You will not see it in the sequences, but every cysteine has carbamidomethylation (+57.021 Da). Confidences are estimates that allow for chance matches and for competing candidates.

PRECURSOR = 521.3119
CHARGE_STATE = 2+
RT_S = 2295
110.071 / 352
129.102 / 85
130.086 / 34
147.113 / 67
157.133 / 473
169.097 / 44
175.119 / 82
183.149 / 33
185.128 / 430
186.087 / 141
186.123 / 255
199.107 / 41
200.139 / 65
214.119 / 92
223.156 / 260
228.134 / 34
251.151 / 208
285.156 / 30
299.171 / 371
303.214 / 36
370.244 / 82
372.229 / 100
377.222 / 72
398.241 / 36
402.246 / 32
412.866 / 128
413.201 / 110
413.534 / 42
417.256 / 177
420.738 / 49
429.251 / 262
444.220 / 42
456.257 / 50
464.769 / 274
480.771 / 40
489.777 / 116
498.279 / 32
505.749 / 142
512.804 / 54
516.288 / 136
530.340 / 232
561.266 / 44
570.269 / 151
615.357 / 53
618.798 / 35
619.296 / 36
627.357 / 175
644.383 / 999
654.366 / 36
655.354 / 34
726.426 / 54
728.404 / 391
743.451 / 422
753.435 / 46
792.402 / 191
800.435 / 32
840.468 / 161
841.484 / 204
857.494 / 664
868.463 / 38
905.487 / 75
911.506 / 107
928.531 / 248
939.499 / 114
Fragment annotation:
| m/z | ion |
|---|---|
| 129.102 | y1-H2O+ |
| 130.086 | y1-NH3+ |
| 147.113 | y1+ |
| 157.133 | a2+ |
| 185.128 | b2+ |
| 186.087 | AN internal |
| 186.123 | NV-CO internal |
| 200.139 | NI-CO internal |
| 214.119 | NV internal |
| 228.134 | NI internal |
| 285.156 | ANV internal |
| 299.171 | b3+ |
| 303.214 | y2+ |
| 370.244 | a4+ |
| 372.229 | y6++ |
| 398.241 | b4+ |
| 417.256 | y3+ |
| 420.738 | y7-NH3++ |
| 429.251 | y7++ |
| 456.257 | y8-NH3++ |
| 464.769 | y8++ |
| 498.279 | NINR internal |
| 530.340 | y4+ |
| 627.357 | y5-NH3+ |
| 644.383 | y5+ |
| 726.426 | y6-NH3+ |
| 743.451 | y6+ |
| 840.468 | y7-NH3+ |
| 857.494 | y7+ |
| 911.506 | y8-NH3+ |
| 928.531 | y8+ |
Peptide candidates:
1. LANVNINRK (prob. 99%)
Error: +0.2 ppm | Bonds covered: 8 of 8 | Protein: Large ribosomal subunit protein bL20 (rplT, A0A857DGT7) | Protein positions: 85-93 | Protein's organism: Dehalobacter restrictus | Precursor neutral mass: 1040.609 Da | Stretches of unproven order: none

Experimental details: The sample under study is from Dehalobacter restrictus. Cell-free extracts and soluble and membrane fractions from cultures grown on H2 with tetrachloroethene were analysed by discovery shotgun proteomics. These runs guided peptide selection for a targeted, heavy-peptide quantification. Digestion enzyme: trypsin. MS instrument: Orbitrap Exploris 480 | fragmentation: HCD.